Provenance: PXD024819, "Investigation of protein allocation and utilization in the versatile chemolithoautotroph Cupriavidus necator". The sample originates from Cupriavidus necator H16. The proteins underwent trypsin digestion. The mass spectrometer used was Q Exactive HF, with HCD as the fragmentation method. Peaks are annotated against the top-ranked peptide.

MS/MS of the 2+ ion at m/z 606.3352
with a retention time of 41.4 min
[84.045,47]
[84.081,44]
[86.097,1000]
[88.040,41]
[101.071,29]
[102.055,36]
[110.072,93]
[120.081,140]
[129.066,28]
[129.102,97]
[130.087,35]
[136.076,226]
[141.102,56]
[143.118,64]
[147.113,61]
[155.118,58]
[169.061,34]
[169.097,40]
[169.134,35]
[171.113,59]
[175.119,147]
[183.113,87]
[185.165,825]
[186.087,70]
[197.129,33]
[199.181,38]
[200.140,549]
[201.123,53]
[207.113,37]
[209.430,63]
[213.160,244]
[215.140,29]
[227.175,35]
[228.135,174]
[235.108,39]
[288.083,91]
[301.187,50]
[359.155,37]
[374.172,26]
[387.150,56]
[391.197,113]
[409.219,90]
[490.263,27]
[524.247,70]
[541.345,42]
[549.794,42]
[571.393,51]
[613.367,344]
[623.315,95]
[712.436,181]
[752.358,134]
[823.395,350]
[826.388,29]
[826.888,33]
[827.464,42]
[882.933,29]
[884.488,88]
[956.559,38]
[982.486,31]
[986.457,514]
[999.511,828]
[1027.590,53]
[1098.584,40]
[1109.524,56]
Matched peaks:
- 86.097: imm(L/I)
- 999.511: y9
- 185.165: a2
- 613.367: y5
- 213.160: b2
- 712.436: y6
- 175.119: y1
- 288.083: internal-N[Deamidated]GD
- 884.488: y8
- 387.150: internal-VN[Deamidated]GD
- 84.045: imm(E-H2O)
- 827.464: y7
- 549.794: y10++
- 88.040: imm(D)
- 1098.584: y10
- 102.055: imm(E)
- 169.134: internal-VP-CO
- 197.129: internal-VP
- 982.486: y9-NH3
Shortlist:
#1 IVN[Deamidated]GDVPEVLR: 0.99
Modified residues: deamidation on N3; Monoisotopic mass: 1210.6558 Da; Precursor mass error: +0.1 ppm; Cleavages seen: 7 of 10; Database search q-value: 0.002; Protein match: ATP-dependent Clp protease ATP-binding subunit (clpC2, Q0K1F3); Species: Cupriavidus necator; Precursor neutral mass: 1210.656 Da; Residues whose order the peaks leave open: P7-L10